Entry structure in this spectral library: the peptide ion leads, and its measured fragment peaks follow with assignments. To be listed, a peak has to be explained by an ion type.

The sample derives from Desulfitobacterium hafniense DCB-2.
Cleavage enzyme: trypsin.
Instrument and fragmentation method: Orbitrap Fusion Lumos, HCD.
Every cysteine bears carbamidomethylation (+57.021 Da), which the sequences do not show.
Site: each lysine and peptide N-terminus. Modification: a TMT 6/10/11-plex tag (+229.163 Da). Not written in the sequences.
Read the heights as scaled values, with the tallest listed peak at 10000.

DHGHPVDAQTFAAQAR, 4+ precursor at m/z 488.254
101.072 898 <imm. Q>
110.072 1498 <imm. H>
120.082 8120 <imm. F>
158.094 925 <y1-NH3>
169.135 2029 <PV-CO internal>
175.121 2411 <y1>
197.130 865 <PV internal>
200.105 1101 <AQ internal>
229.132 1055 <y2-NH3>
230.173 803 <intact tag>
246.159 1082 <y2>
271.143 910 <AAQ internal>
312.159 3647 <PVD internal>
338.676 5190 <b4(2+)>
345.201 2115 <b1>
357.192 889 <y3-NH3>
374.219 1775 <y3>
383.197 1218 <PVDA internal>
387.203 1138 <b5(2+)>
436.737 1716 <b6(2+)>
445.256 5952 <y4>
482.261 1360 <b2>
494.251 8306 <b7(2+)>
516.294 10000 <y5>
529.770 3279 <b8(2+)>
539.284 3889 <b3>
593.800 1515 <b9(2+)>
635.319 1433 <b10-H2O(2+)>
648.348 3472 <a4>
663.364 2949 <y6>
676.343 8779 <b4>
764.412 1364 <y7>
ID confidence: 99%